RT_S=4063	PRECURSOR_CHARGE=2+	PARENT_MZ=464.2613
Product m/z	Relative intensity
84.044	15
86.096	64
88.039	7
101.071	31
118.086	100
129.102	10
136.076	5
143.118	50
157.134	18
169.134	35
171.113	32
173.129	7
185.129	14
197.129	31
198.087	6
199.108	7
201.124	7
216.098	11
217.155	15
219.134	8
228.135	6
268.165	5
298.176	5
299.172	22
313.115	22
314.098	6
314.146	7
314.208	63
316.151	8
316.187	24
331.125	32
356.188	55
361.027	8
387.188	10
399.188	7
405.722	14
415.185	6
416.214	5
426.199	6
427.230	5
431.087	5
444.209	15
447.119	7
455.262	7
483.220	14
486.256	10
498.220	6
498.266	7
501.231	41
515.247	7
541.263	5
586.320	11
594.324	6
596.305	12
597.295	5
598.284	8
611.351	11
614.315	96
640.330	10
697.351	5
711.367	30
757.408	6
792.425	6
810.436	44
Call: AVQSDIPVV (highly likely)
Modified residues: none
Calculated monoisotopic mass: 926.5073 Da
Error: +0.8 ppm
Bonds covered: 6 of 8
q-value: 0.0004
Precursor neutral mass: 926.508 Da
Interpreted peaks: 118.086: y1; 217.155: y2; 314.208: y3; 757.408: y7; 171.113: b2; 299.172: b3; 501.231: b5; 614.315: b6; 711.367: b7; 810.436: b8; 483.220: b5-H2O; 596.305: b6-H2O; 792.425: b8-H2O; 143.118: a2; 586.320: a6; 169.134: internal PV-CO; 197.129: internal PV; 198.087: internal QS-H2O; 216.098: internal QS; 228.135: internal VQ; 313.115: internal QSD-H2O; 316.151: internal SDI; 331.125: internal QSD; 444.209: internal QSDI; 84.044: Q-NH3 immonium; 86.096: L/I immonium; 88.039: D immonium; 101.071: Q immonium

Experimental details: The origin of the sample is Homo sapiens. Experimental condition: run type: fraction series; strain: SK-N-MC expressing HLA-A*02:01; material: cells; health: Ewing sarcoma; treatment: interferon gamma; dose: 100 IU/mL; time: 24 h; extract: HLA class I peptides (bb7.2 immunoprecipitation); fraction: 8. Prep note: protease digestion skipped. How were the spectra acquired? On Orbitrap Fusion, using HCD.